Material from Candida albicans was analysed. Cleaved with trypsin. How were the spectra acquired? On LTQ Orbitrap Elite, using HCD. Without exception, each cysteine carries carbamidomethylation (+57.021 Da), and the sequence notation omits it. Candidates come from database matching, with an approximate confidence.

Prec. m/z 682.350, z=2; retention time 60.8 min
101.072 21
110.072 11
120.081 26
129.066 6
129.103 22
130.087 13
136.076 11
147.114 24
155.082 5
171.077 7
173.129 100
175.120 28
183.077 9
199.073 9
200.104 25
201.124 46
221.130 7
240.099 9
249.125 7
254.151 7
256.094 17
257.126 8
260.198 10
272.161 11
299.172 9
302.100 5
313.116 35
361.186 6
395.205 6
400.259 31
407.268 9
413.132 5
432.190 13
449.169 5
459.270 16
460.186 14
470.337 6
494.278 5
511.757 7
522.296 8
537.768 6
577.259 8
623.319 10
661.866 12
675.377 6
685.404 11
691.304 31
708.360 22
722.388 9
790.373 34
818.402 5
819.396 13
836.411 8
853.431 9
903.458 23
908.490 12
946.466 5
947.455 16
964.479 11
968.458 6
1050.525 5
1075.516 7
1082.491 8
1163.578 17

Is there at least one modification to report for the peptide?
No modification to report.

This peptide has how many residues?
It contains 12 residues.

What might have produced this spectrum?
SIAQQQGEDFIK 99%

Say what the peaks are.
mz,ion
173.129,a2+
201.124,b2+
120.081,immonium F
200.104,internal-AQ
147.114,y1+
708.360,y6+
129.103,y1-H2O+
101.072,immonium Q
1163.578,y10+
947.455,y8-NH3+
130.087,y1-NH3+
819.396,y7-NH3+
964.479,y8+
272.161,b3+
260.198,y2+
407.268,y3+
522.296,y4+
836.411,y7+
257.126,internal-QQ
1075.516,y9-NH3+
254.151,b3-H2O+
537.768,y9-H2O++
946.466,y8-H2O+
818.402,y7-H2O+
449.169,internal-GEDF
302.100,internal-GED

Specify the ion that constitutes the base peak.
It is a2+ at m/z 173.129: the first 2 residues (SI), charge 1+, minus CO.